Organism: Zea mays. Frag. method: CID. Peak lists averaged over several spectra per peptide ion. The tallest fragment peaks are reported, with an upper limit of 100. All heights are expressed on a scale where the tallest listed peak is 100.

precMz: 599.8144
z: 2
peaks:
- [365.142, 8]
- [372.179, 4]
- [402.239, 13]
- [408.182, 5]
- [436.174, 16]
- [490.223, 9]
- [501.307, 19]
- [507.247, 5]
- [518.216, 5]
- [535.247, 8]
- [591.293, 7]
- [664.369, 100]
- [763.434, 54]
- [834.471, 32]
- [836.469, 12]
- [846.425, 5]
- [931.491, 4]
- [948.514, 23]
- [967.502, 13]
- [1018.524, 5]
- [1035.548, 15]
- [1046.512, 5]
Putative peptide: YSNAVYVVQR 99%
Molecular formula: C54H83N15O16
Backbone bonds with an ion: 7 of 9
Peak labels: b3 (365.142) | internal SNAV (372.179) | y3 (402.239) | a4 (408.182) | b4 (436.174) | y4 (501.307) | a5 (507.247) | b5-NH3 (518.216) | b5 (535.247) | p-NH3++ (591.293) | y5 (664.369) | y6 (763.434) | y7 (834.471) | y8-NH3 (931.491) | y8 (948.514) | y9-NH3 (1018.524) | y9 (1035.548)